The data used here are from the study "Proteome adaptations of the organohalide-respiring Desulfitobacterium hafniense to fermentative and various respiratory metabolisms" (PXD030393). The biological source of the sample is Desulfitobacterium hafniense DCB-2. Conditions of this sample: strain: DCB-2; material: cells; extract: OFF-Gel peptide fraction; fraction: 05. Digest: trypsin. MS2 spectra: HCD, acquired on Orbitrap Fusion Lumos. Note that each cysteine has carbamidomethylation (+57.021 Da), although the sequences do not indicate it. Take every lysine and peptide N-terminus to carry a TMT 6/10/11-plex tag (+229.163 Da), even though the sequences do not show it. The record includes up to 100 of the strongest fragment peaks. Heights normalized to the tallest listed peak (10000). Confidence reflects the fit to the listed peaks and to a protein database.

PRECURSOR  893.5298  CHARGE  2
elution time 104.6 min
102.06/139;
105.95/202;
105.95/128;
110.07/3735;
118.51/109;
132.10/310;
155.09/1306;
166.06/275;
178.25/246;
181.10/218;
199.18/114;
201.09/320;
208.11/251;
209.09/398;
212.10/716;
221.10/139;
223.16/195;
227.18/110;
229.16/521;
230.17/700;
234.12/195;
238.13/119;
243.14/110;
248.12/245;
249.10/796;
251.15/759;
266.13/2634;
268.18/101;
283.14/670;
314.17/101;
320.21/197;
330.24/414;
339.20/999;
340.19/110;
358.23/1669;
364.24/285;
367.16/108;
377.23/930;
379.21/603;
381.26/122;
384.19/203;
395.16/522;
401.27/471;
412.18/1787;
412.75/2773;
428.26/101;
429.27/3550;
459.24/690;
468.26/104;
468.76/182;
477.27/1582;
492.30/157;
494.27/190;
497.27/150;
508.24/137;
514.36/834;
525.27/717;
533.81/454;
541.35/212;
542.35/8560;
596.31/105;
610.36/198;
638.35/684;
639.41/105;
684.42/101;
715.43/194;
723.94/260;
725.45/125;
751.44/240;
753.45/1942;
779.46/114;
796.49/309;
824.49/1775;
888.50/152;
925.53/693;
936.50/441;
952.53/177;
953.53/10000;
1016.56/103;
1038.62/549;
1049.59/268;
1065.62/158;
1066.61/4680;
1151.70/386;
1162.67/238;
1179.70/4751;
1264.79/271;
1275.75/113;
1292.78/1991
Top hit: QALPNAEILIHQPL (very strong)
Modifications: only the fixed ones
Formula: C79[13C]4H137N20[15N]O22
Calculated mass: 1785.0352 Da
Precursor error: +5.5 ppm
Bond coverage: 13 of 13
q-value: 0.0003
Protein: ATP-dependent Clp protease proteolytic subunit 2 (clpP2, Q24S49)
Protein positions: 114-127
Measured neutral mass: 1785.045 Da
Peptide ends: one end was not made by the enzyme
Residues whose order the peaks leave open: none
Interpreted peaks: 132.10 (y1); 229.16 (y2); 494.27 (y4); 358.23 (b1); 429.27 (b2); 542.35 (b3); 639.41 (b4); 753.45 (b5); 824.49 (b6); 953.53 (b7); 1066.61 (b8); 1179.70 (b9); 1292.78 (b10); 715.43 (b11++); 779.46 (b12++); 339.20 (y3-H2O); 340.19 (y3-NH3); 936.50 (b7-NH3); 1049.59 (b8-NH3); 1162.67 (b9-NH3); 1275.75 (b10-NH3); 330.24 (a1); 401.27 (a2); 514.36 (a3); 725.45 (a5); 796.49 (a6); 925.53 (a7); 1038.62 (a8); 1151.70 (a9); 1264.79 (a10); 199.18 (int(IL-CO)); 201.09 (int(AE)); 212.10 (int(PN)); 223.16 (int(IH-CO)); 227.18 (int(IL)); 238.13 (int(HQ-CO)); 243.14 (int(EI)); 251.15 (int(IH)); 266.13 (int(HQ)); 283.14 (int(PNA)); 314.17 (int(AEI)); 364.24 (int(LIH)); 379.21 (int(IHQ)); 412.18 (int(PNAE)); 492.30 (int(LIHQ)); 525.27 (int(PNAEI)); 638.35 (int(PNAEIL)); 102.06 (Imm-E); 110.07 (Imm-H); 230.17 (tag ion)